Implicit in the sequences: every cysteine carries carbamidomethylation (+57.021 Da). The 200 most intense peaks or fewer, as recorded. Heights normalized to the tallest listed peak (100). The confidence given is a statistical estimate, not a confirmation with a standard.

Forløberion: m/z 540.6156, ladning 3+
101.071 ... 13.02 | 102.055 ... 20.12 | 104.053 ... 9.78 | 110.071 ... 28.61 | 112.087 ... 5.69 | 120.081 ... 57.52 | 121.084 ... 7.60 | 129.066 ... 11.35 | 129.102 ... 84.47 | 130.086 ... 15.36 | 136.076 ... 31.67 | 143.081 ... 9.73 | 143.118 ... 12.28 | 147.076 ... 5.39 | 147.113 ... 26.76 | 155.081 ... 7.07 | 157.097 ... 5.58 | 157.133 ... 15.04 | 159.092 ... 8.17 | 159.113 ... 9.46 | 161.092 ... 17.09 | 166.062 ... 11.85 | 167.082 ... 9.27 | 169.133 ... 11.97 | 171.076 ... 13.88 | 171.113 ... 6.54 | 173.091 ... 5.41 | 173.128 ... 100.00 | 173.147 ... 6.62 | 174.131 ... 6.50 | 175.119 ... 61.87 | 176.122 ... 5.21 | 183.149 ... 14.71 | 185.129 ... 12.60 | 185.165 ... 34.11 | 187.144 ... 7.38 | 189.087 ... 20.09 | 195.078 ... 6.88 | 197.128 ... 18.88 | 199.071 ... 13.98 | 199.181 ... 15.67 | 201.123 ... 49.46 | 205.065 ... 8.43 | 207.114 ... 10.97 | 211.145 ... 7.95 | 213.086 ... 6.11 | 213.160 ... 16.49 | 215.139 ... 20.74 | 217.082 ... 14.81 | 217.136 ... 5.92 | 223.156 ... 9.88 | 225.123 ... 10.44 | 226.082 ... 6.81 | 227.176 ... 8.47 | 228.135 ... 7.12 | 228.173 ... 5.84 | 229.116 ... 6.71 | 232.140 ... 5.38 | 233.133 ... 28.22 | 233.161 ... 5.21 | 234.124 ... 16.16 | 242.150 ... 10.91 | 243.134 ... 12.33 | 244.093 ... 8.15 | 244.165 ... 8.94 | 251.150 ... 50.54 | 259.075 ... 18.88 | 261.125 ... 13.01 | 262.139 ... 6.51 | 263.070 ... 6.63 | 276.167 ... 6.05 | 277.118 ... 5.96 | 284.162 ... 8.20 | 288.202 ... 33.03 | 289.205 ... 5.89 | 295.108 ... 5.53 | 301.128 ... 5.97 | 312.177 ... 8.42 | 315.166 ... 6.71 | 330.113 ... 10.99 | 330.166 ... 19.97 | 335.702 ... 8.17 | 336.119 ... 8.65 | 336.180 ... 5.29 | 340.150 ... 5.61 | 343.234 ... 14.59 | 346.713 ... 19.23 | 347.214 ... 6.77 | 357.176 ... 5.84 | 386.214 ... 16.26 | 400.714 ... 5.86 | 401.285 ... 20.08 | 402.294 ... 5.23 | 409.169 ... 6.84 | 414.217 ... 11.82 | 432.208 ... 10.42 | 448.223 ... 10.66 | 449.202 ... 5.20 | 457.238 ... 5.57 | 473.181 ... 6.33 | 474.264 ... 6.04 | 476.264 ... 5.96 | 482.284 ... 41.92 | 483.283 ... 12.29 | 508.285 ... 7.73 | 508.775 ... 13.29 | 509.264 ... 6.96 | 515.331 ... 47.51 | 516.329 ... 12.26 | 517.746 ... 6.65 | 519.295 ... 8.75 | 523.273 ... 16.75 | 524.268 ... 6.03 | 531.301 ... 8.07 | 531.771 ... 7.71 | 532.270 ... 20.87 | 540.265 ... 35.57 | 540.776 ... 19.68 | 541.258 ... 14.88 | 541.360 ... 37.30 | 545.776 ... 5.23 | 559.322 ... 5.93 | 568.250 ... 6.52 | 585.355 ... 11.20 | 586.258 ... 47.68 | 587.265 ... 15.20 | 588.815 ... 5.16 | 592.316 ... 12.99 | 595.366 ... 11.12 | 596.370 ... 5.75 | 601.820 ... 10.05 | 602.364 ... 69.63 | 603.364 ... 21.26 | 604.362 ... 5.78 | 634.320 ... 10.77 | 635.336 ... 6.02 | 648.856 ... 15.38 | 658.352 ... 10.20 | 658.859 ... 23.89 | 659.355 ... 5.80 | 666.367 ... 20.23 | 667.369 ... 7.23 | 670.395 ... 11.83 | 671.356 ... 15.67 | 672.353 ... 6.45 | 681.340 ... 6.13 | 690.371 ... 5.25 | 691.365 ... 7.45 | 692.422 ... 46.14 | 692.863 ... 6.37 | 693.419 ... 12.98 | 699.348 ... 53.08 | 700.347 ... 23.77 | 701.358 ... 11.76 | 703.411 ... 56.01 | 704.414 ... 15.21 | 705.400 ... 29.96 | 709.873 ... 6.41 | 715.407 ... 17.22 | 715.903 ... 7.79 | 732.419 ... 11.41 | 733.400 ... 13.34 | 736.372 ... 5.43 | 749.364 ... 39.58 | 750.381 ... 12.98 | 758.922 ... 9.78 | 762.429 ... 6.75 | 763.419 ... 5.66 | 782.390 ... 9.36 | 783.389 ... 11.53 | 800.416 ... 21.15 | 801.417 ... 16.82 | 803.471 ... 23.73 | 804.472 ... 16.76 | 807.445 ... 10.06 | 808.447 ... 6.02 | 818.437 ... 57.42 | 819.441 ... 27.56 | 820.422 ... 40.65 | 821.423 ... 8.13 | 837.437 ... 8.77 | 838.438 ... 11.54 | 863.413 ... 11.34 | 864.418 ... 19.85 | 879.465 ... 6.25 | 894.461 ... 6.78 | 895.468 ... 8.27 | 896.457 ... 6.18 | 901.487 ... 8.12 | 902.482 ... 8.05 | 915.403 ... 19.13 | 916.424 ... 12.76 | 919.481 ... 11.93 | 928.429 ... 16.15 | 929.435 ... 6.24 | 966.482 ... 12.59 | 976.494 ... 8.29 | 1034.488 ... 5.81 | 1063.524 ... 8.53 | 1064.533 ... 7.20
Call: KVSGFFM[+15.9949]DPLGIHR
Estimated probability: 99%
Modified residues: oxidation on M7; Molecular formula: C74H114N20O19S; Calculated monoisotopic mass: 1618.8290 Da; Precursor error: -2.5 ppm; Matched intensity: 15%; Cleavages seen: 9 of 13; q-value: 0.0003; Order not fixed by the main ion series: K1-V2, S3-F5, G11-I12
What each peak is: 175.119 [y1], 120.081 [imm(F)], 692.422 [y6], 482.284 [y4], 110.071 [imm(H)], 233.133 [y4-NH3++], 666.367 [b6], 346.713 [y6++], 928.429 [b8], 693.419 [y6 isotope], 483.283 [y4 isotope], 595.366 [y5], 807.445 [y7], 104.053 [imm(M)], 519.295 [b5], 312.177 [y2], 211.145 [b2-NH3], 121.084 [imm(F) isotope], 667.369 [b6 isotope], 347.214 [y6++ isotope], 929.435 [b8 isotope], 808.447 [y7 isotope], 228.173 [b2], 596.370 [y5 isotope], 112.087 [imm(R-NH3)], 176.122 [y1 isotope]
Likely also present: LHYGDLTDTSNLIR (3+), giving 251.150 [b2], 288.202 [y2], 401.285 [y3], 414.217 [b3], 515.331 [y4], 602.364 [y5], 699.348 [b6], 703.411 [y6], 818.437 [y7], 919.481 [y8]

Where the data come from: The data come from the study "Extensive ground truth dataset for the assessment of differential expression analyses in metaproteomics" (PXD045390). Cleavage enzyme: trypsin. Which instrument and fragmentation? Orbitrap Exploris 480 and HCD.